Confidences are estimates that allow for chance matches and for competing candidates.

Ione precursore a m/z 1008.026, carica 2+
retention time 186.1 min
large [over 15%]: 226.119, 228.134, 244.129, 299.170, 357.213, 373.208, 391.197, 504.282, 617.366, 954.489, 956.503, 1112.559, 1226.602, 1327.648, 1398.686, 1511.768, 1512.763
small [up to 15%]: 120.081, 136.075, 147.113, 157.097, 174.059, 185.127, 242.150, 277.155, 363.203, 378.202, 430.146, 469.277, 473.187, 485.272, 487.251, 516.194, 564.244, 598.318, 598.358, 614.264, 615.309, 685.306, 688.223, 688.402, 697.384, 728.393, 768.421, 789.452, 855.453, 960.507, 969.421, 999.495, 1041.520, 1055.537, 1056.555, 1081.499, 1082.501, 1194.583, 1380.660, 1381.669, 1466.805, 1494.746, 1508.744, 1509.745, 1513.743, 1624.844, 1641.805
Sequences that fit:
* (+43.01)-ALYLIATNGTPELQNPEK	secure, 99%
Intensity explained: 69%; Precursor neutral mass: 2014.037 Da
Annotation:
* 136.075 = Y immonium
* 147.113 = y1
* 185.127 = int IA
* 228.134 = b2
* 242.150 = int LQ
* 277.155 = int LY
* 363.203 = a3
* 373.208 = y3
* 391.197 = b3
* 487.251 = y4
* 504.282 = b4
* 615.309 = y5
* 617.366 = b5
* 688.402 = b6
* 728.393 = y6
* 789.452 = b7
* 954.489 = y8
* 960.507 = b9
* 1055.537 = y9
* 1112.559 = y10
* 1226.602 = y11
* 1327.648 = y12
* 1381.669 = y13-NH3
* 1398.686 = y13
* 1494.746 = y14-NH3
* 1511.768 = y14
* 1512.763 = y14 iso1
* 1624.844 = y15

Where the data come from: The sample comes from Homo sapiens. The sample: material: cells; strain: 143B.TK- and its rho0 derivative (mixed); method: SILAC labelling, Q Exactive; silac mix: rho0 cells versus parental 143B.TK- cells. For digestion, trypsin was used. Spectra were acquired by HCD fragmentation.